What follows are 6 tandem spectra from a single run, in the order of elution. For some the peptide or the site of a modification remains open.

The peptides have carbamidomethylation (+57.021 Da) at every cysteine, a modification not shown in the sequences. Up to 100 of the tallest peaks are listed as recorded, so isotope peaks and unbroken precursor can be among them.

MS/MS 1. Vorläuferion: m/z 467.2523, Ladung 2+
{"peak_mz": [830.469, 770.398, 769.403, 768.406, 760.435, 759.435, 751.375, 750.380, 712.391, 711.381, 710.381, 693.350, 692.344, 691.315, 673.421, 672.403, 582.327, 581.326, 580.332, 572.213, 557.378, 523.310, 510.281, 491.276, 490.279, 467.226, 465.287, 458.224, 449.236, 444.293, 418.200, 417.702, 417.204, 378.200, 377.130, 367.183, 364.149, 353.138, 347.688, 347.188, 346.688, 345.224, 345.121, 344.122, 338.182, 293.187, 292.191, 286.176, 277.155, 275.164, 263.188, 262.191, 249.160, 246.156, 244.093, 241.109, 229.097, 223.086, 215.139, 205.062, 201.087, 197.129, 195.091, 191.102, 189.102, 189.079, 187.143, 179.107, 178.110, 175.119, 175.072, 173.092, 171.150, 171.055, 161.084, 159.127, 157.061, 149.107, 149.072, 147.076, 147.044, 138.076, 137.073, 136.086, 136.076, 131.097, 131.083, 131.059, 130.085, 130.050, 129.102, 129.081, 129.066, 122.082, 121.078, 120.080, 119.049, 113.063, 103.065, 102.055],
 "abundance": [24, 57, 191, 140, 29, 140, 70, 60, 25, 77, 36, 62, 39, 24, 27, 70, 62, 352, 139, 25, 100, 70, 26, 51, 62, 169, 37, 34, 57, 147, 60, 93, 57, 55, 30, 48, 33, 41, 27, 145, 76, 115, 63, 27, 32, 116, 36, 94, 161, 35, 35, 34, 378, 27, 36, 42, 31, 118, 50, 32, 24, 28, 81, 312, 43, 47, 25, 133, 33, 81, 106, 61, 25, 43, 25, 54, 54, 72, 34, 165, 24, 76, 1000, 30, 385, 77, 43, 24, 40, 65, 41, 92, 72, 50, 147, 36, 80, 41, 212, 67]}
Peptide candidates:
#1 SSSDLVVAR 90%
Ions assigned: a2 147.076, b2-18 157.061, b2 175.072, y1 175.119, b3-18 244.093, y2 246.156, y3 345.224, b4 377.130, y4 444.293, y5 557.378, y6 672.403, y7 759.435, y7 13C 760.435

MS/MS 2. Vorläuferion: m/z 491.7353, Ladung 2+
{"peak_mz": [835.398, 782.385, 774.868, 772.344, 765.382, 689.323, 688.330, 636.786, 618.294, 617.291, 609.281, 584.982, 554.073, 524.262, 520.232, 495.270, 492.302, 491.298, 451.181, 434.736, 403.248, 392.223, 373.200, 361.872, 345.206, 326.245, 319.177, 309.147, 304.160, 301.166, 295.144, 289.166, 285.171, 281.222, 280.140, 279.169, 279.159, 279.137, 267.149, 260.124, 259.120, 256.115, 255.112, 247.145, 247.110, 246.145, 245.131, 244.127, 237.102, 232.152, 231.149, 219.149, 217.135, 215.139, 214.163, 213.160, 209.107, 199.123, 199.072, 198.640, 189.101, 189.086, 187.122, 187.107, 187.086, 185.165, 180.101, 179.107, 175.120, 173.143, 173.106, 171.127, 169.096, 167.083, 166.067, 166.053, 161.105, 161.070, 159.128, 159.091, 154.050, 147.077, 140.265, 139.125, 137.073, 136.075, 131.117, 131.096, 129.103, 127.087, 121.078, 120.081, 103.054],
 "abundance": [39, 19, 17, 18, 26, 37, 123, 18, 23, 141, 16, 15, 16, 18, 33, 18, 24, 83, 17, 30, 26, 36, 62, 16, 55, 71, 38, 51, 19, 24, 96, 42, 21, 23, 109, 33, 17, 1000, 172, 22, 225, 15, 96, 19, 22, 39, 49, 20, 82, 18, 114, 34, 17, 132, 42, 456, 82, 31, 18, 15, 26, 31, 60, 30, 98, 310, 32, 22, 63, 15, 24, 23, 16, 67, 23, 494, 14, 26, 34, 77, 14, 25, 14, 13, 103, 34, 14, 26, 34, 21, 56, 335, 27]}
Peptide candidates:
#1 FFAPSEER 85%
Ions assigned: F immonium 120.081, y1 175.120, a2 267.149, b2 295.144, y2 304.160, y5(2+) 309.147, y4 520.232, y5 617.291, y5 13C 618.294, y6 688.330, y7 835.398

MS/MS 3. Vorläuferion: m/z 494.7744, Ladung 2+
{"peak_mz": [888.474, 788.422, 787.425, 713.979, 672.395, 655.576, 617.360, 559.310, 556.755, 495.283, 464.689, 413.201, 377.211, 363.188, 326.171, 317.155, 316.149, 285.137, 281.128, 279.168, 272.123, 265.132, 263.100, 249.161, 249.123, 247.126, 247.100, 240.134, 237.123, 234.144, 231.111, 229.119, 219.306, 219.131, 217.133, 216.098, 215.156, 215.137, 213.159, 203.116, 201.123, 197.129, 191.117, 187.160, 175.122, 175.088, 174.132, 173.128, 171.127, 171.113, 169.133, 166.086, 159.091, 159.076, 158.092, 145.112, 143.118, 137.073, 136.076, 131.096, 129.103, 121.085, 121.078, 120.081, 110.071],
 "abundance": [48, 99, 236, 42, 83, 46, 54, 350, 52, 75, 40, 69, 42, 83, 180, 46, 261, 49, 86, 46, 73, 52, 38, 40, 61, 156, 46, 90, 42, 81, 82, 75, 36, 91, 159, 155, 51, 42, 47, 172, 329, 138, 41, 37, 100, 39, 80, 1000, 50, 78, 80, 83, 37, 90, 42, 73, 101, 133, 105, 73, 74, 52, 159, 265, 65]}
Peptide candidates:
#1 SLDLPVESK at M+1 98%
Ions assigned: y1-18 129.103, a2 173.128, a2 13C 174.132, b2 201.123, y2 234.144, b3 316.149, b3 13C 317.155, internal-DLP 326.171, y3 363.188, y5 559.310, y6 672.395, y7 787.425, y7 13C 788.422

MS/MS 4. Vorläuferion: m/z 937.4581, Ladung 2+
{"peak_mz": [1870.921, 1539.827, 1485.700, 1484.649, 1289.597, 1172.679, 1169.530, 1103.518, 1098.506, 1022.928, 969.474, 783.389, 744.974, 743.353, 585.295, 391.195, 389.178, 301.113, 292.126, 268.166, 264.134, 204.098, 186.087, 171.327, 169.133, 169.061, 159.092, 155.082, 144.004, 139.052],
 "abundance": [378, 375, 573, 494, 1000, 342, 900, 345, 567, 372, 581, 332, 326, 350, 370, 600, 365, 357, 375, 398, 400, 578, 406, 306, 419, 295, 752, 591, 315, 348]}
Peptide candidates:
#1 GPLENLNDHLADPVANNA 90%
Ions assigned: b2 155.082, y2-18 186.087, y2 204.098, b3 268.166, y3-17 301.113, y4 389.178, y6 585.295

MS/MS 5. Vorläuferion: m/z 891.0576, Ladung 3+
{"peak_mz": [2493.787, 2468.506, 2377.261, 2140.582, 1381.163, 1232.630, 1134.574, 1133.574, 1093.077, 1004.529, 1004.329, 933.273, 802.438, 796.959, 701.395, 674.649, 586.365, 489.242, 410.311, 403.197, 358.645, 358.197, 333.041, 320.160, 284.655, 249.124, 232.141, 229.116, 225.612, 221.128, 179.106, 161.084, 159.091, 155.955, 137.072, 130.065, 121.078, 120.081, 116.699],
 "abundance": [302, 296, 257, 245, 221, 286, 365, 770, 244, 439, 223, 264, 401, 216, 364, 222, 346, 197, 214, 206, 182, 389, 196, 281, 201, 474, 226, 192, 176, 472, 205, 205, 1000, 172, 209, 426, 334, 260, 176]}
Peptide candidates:
#1 TFAPCGDNGGCDWVETTTDLQLGR at M+1 60%
#2 TFAPCGDN[Deamidated]GGCDWVETTTDLQLGR 30%
A deamidated peptide is hard to tell from a heavier isotope of the unmodified one.
Ions assigned, assuming the first: F immonium 120.081, W immonium 159.091, a2 221.128, internal-VE 229.116, y2 232.141, b2 249.124, b3 320.160, y5 586.365, y6 701.395, y7 802.438, y9 1004.529, y10 1133.574, y10 13C 1134.574, y11 1232.630

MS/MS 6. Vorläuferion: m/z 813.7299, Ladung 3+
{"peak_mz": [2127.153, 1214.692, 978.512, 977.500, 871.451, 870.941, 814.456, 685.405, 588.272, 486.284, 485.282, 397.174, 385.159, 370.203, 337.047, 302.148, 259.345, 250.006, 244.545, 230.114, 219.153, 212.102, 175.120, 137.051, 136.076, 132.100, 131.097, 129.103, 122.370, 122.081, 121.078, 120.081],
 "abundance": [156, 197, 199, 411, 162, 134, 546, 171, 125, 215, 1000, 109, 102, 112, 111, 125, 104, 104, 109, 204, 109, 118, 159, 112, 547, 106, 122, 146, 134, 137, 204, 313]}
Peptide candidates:
#1 SSANVEDLAGMSGAGLYESIPNVR at M+2 60%
Ions assigned: Y immonium 136.076, y1 175.120, y4 485.282, y4 13C 486.284, b6 588.272, y6 685.405, y8 977.500

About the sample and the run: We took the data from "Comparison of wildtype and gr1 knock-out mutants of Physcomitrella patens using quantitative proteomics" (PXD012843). The analysed material came from Physcomitrium patens. Sample conditions: material: protonema; treatment: low light; mixed genotypes: wild type background (plastid roGFP2 sensor line) and gr1 knockout. The peptides result from digestion with trypsin. Tandem mass spectra were obtained on Q Exactive by means of HCD fragmentation.